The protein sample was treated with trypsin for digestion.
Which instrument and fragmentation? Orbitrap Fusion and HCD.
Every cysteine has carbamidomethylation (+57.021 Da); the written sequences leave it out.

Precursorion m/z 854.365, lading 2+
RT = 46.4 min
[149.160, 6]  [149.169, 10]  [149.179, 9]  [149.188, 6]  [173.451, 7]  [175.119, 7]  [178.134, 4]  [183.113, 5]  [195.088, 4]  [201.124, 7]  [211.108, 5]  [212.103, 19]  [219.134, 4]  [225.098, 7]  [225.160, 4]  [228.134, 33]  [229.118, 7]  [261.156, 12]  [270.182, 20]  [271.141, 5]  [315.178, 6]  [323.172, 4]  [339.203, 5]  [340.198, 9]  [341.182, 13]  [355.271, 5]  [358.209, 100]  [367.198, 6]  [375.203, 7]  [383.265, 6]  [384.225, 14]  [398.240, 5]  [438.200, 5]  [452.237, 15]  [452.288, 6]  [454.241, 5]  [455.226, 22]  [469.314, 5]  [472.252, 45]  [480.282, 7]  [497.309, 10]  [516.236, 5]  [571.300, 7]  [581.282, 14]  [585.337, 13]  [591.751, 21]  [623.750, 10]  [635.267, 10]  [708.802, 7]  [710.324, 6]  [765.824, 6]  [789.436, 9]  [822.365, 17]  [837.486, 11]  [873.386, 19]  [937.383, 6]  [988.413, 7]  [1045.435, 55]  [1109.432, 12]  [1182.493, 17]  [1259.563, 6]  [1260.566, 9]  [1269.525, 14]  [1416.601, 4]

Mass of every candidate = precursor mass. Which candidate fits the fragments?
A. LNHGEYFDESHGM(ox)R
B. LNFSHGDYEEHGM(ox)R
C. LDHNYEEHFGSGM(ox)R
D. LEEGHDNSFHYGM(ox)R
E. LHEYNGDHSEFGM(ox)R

B - LNFSHGDYEEHGM(ox)R. b and y ions matched: 3 for A, 7 for B, 2 for C, 1 for D and 3 for E.

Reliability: high, 99%
Identified fragments:
| m/z | ion |
|---|---|
| 175.119 | y1 +R |
| 516.236 | y4 +HGM(ox) |
| 937.383 | y7 +YEE |
| 1109.432 | y9 +GD |
| 623.750 | y10++ +H |
| 228.134 | b2 +LN |
| 375.203 | b3 +F |
| 315.178 | y3-CH4SO |
| 452.237 | y4-CH4SO |
| 710.324 | y6-CH4SO |
| 873.386 | y7-CH4SO |
| 988.413 | y8-CH4SO |
| 1182.493 | y10-CH4SO |
| 591.751 | y10-CH4SO++ |
| 1269.525 | y11-CH4SO |
| 1416.601 | y12-CH4SO |
| 211.108 | b2-NH3 |
| 581.282 | b5-H2O |
| 1045.435 | b9-H2O |
| 822.365 | precursor-CH4SO++ |